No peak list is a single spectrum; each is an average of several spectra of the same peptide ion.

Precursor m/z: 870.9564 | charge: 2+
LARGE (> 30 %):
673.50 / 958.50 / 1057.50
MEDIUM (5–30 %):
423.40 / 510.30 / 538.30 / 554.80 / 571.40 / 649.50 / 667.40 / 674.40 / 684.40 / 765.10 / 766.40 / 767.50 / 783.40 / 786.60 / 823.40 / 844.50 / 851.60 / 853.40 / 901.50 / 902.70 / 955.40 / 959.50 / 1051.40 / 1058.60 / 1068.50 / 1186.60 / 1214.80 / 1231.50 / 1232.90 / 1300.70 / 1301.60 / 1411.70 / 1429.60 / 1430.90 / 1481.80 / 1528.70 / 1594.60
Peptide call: VLVENEVGDIYSYLK
Reliability: high
Other possibilities: none
Monoisotopic mass: 1739.8982 Da; Share of listed intensity explained: 85%; Cleavages seen: 12 of 14; Protein match: Midasin (mdn1, O94248); Position in protein: 2474-2488; Protein's organism: Schizosaccharomyces pombe; Order taken from the database: V1-L2, S12-Y13
Peak identities: 510.30 y4, 673.50 y5, 786.60 y6, 901.50 y7, 958.50 y8, 1057.50 y9, 1186.60 y10, 1300.70 y11, 1429.60 y12, 1528.70 y13, 765.10 y13^2+, 684.40 b6, 783.40 b7, 955.40 b9, 1068.50 b10, 1231.50 b11, 1481.80 b13, 1594.60 b14, 1411.70 y12-H2O, 538.30 b5-NH3, 667.40 b6-NH3, 766.40 b7-NH3, 823.40 b8-NH3, 1051.40 b10-NH3, 1214.80 b11-NH3, 423.40 y3 or b4-H2O, 674.40 y5 M+1, 767.50 b7-NH3 M+1, 959.50 y8 M+1, 1058.60 y9 M+1

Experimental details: In terms of species, the sample is from Schizosaccharomyces pombe. Frag. method: CID. Fragment tolerance: 0.5 m/z.